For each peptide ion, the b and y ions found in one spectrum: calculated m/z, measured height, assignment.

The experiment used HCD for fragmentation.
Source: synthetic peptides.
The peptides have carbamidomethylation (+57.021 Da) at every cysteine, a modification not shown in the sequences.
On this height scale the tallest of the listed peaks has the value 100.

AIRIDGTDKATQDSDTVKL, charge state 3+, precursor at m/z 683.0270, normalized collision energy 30
-----
132.1019; 15 (y1)
260.1969; 100 (y2)
341.2296; 16 (b3)
454.3136; 22 (b4)
460.3130; 17 (y4)
521.2880; 29 (b10^2+)
539.2748; 10 (y10^2+)
569.3406; 63 (b5)
635.8411; 17 (b12^2+)
662.3719; 44 (y6)
693.3546; 36 (b13^2+)
727.4097; 24 (b7)
736.8706; 15 (b14^2+)
777.3989; 28 (y7)
794.3841; 68 (b15^2+)
842.4366; 54 (b8)
844.9080; 40 (b16^2+)
894.4421; 50 (b17^2+)
905.4575; 17 (y8)
970.5316; 16 (b9)
1006.5051; 44 (y9)
1077.5422; 20 (y10)
-----

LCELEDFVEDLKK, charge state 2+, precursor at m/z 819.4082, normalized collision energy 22
-----
147.1128; 19 (y1)
274.1220; 92 (b2)
275.2078; 18 (y2)
388.2918; 23 (y3)
403.1646; 75 (b3)
503.3188; 22 (y4)
516.2487; 34 (b4)
618.3295; 2 (y10^2+)
632.3614; 32 (y5)
645.2913; 19 (b5)
682.8508; 30 (y11^2+)
731.4298; 20 (y6)
760.3182; 29 (b6)
762.8661; 100 (y12^2+)
878.4982; 41 (y7)
907.3866; 12 (b7)
993.5251; 59 (y8)
1006.4550; 13 (b8)
1122.5677; 80 (y9)
1135.4976; 11 (b9)
1235.6519; 56 (y10)
1250.5245; 17 (b10)
1363.6086; 14 (b11)
1364.6943; 90 (y11)
1491.7036; 9 (b12)
-----

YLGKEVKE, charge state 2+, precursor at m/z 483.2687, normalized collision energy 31
-----
148.0604; 17 (y1)
276.1554; 23 (y2)
277.1547; 16 (b2)
345.1951; 10 (y6^2+)
375.2238; 13 (y3)
401.7371; 20 (y7^2+)
504.2664; 11 (y4)
591.3137; 9 (b5)
632.3614; 4 (y5)
689.3828; 100 (y6)
690.3821; 43 (b6)
802.4669; 27 (y7)
-----

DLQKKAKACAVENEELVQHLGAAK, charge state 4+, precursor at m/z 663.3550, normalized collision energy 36
-----
147.1128; 72 (y1)
218.1499; 38 (y2)
229.1183; 55 (b2)
230.1499; 2 (y5^2+)
289.1870; 13 (y3)
298.6794; 24 (y6^2+)
346.2085; 91 (y4)
357.1768; 26 (b3)
362.7086; 8 (y7^2+)
406.7531; 9 (b7^2+)
412.2429; 24 (y8^2+)
442.2716; 7 (b8^2+)
459.2926; 74 (y5)
468.7849; 20 (y9^2+)
485.2718; 6 (b4)
522.2869; 12 (b9^2+)
529.2716; 5 (b14^3+)
533.3062; 9 (y10^2+)
557.8055; 32 (b10^2+)
572.2858; 6 (b15^3+)
596.3515; 100 (y6)
597.8275; 7 (y11^2+)
607.3397; 55 (b11^2+)
613.3668; 12 (b5)
654.8489; 11 (y12^2+)
656.3387; 3 (y18^3+)
671.8610; 41 (b12^2+)
684.4039; 16 (b6)
719.3702; 13 (y13^2+)
722.7161; 5 (y20^3+)
724.4100; 71 (y7)
728.8824; 52 (b13^2+)
731.3758; 7 (b19^3+)
768.9045; 4 (y14^2+)
788.0776; 7 (b21^3+)
793.4037; 63 (b14^2+)
804.4230; 6 (y15^2+)
811.7567; 5 (b22^3+)
812.4988; 5 (b7)
823.4785; 59 (y8)
835.4357; 7 (b23^3+)
857.9250; 66 (b15^2+)
883.5359; 5 (b8)
914.4671; 22 (b16^2+)
936.5625; 27 (y9)
964.0013; 6 (b17^2+)
1019.5229; 3 (y19^2+)
1028.0306; 6 (b18^2+)
1065.6051; 14 (y10)
1114.6038; 3 (b10)
1194.6477; 3 (y11)
1213.6721; 5 (b11)
-----

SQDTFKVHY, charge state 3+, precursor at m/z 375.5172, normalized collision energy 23
-----
182.0812; 38 (y1)
216.0979; 18 (b2)
319.1401; 11 (y2)
331.1248; 5 (b3)
347.1896; 7 (y5^2+)
397.7134; 13 (y6^2+)
418.2085; 10 (y3)
455.2269; 100 (y7^2+)
472.2352; 8 (b8^2+)
519.2562; 26 (y8^2+)
546.3035; 11 (y4)
693.3719; 10 (y5)
794.4196; 3 (y6)
-----

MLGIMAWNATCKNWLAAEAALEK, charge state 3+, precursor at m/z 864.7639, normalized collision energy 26
-----
147.1128; 5 (y1)
245.1318; 36 (b2)
276.1554; 4 (y2)
302.1533; 41 (b3)
389.2395; 4 (y3)
415.2374; 18 (b4)
460.2766; 5 (y4)
531.3137; 10 (y5)
546.2778; 4 (b5)
617.3149; 5 (b6)
660.3563; 10 (y6)
672.3695; 3 (y12^2+)
731.3934; 15 (y7)
746.3489; 9 (b13^2+)
752.3848; 4 (y13^2+)
802.4305; 53 (y8)
802.9087; 6 (y14^2+)
838.4272; 9 (y15^2+)
839.3885; 11 (b14^2+)
895.4487; 20 (y16^2+)
895.9306; 18 (b15^2+)
915.5146; 30 (y9)
988.4743; 40 (b9)
1024.0070; 45 (y18^2+)
1089.5220; 96 (b10)
1101.5939; 9 (y10)
1146.0692; 7 (y20^2+)
1174.5800; 100 (y21^2+)
1231.1219; 14 (y22^2+)
1377.6476; 4 (b12)
1491.6906; 4 (b13)
-----

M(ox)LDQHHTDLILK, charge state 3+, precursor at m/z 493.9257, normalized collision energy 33
-----
147.1128; 100 (y1)
260.1969; 63 (y2)
261.1267; 11 (b2)
321.1392; 3 (b5^2+)
351.7234; 1 (y6^2+)
373.2809; 8 (y3)
376.1537; 6 (b3)
389.6687; 2 (b6^2+)
420.2529; 33 (y7^2+)
486.3650; 18 (y4)
488.7823; 26 (y8^2+)
497.7060; 50 (b8^2+)
504.2122; 10 (b4)
552.8116; 8 (y9^2+)
554.2480; 32 (b9^2+)
601.3920; 7 (y5)
610.3251; 47 (y10^2+)
641.2712; 4 (b5)
666.8671; 19 (y11^2+)
702.4396; 25 (y6)
839.4985; 18 (y7)
976.5574; 3 (y8)
994.4047; 2 (b8)
1107.4888; 4 (b9)
-----

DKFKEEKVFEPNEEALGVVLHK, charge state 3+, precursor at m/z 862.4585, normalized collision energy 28
-----
147.1128; 11 (y1)
244.1292; 26 (b2)
284.1717; 42 (y2)
391.1976; 21 (b3)
397.2558; 21 (y3)
496.3242; 16 (y4)
502.7742; 5 (b8^2+)
519.2925; 11 (b4)
576.3084; 5 (b9^2+)
595.3926; 5 (y5)
640.8297; 53 (b10^2+)
648.3351; 11 (b5)
652.4141; 63 (y6)
653.3617; 100 (y12^2+)
689.3561; 11 (b11^2+)
717.8830; 5 (y13^2+)
746.3776; 16 (b12^2+)
765.4981; 32 (y7)
777.3777; 11 (b6)
810.8989; 21 (b13^2+)
836.5353; 47 (y8)
875.4202; 26 (b14^2+)
904.9989; 11 (y16^2+)
905.4727; 16 (b7)
910.9387; 26 (b15^2+)
965.5778; 32 (y9)
967.4807; 21 (b16^2+)
969.5202; 11 (y17^2+)
995.9915; 11 (b17^2+)
1004.5411; 21 (b8)
1034.0415; 21 (y18^2+)
1045.5256; 16 (b18^2+)
1094.6205; 16 (y10)
1095.0599; 21 (b19^2+)
1098.0890; 16 (y19^2+)
1151.6095; 26 (b9)
1171.6232; 21 (y20^2+)
1208.6633; 11 (y11)
1280.6521; 42 (b10)
1305.7162; 37 (y12)
-----

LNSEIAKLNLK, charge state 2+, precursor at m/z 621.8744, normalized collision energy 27
-----
147.1128; 57 (y1)
228.1343; 60 (b2)
260.1969; 22 (y2)
315.1663; 19 (b3)
374.2398; 14 (y3)
444.2089; 28 (b4)
487.3239; 29 (y4)
508.3109; 68 (y9^2+)
565.3324; 87 (y10^2+)
615.4188; 19 (y5)
686.4559; 64 (y6)
799.5400; 61 (y7)
928.5826; 36 (y8)
983.5520; 12 (b9)
1015.6146; 100 (y9)
1129.6576; 22 (y10)
-----

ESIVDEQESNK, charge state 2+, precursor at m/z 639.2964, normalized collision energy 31
-----
147.1128; 5 (y1)
217.0819; 20 (b2)
261.1557; 8 (y2)
330.1660; 12 (b3)
348.1878; 18 (y3)
474.7171; 3 (y8^2+)
477.2303; 12 (y4)
531.2591; 2 (y9^2+)
544.2613; 1 (b5)
605.2889; 11 (y5)
734.3315; 24 (y6)
849.3585; 100 (y7)
930.4051; 3 (b8)
948.4269; 72 (y8)
1061.5110; 11 (y9)
1148.5430; 3 (y10)
-----

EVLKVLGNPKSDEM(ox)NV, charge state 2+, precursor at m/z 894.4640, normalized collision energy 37
-----
118.0863; 2 (y1)
229.1183; 100 (b2)
232.1292; 9 (y2)
342.2024; 20 (b3)
379.1646; 7 (y3)
470.2973; 15 (b4)
569.3657; 51 (b5)
682.4498; 12 (b6)
739.4713; 3 (b7)
838.3611; 3 (y7)
935.4139; 28 (y8)
1106.4783; 7 (y10)
1219.5624; 9 (y11)
1280.7208; 4 (b12)
1318.6307; 3 (y12)
-----

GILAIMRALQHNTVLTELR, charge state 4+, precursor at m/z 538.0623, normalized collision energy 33
-----
171.1128; 35 (b2)
175.1190; 17 (y1)
259.6503; 2 (y4^2+)
284.1969; 14 (b3)
288.2030; 47 (y2)
355.2340; 3 (b4)
417.2456; 11 (y3)
518.2933; 64 (y4)
541.8013; 18 (y9^2+)
561.3104; 6 (y14^3+)
599.0051; 12 (y15^3+)
622.6841; 55 (y16^3+)
631.3774; 75 (y5)
660.3788; 100 (y17^3+)
730.4457; 41 (y6)
759.9323; 3 (b14^2+)
775.9417; 2 (y13^2+)
831.4935; 56 (y7)
841.4620; 14 (y14^2+)
898.0040; 18 (y15^2+)
933.5225; 11 (y16^2+)
945.5364; 52 (y8)
1082.5953; 9 (y9)
-----

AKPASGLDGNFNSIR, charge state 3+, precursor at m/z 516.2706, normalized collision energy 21
-----
175.1190; 8 (y1)
200.1394; 54 (b2)
288.2030; 8 (y2)
318.6768; 31 (y5^2+)
370.7005; 15 (b8^2+)
375.2350; 46 (y3)
375.6983; 8 (y6^2+)
404.2090; 8 (y7^2+)
456.2327; 23 (b10^2+)
461.7225; 15 (y8^2+)
489.2780; 100 (y4)
512.2827; 15 (b6)
529.7669; 15 (b11^2+)
586.7884; 8 (b12^2+)
625.3668; 23 (b7)
636.3464; 46 (y5)
674.3362; 85 (y13^2+)
740.3937; 15 (b8)
750.3893; 15 (y6)
797.4152; 8 (b9)
807.4108; 15 (y7)
911.4581; 31 (b10)
922.4377; 15 (y8)
-----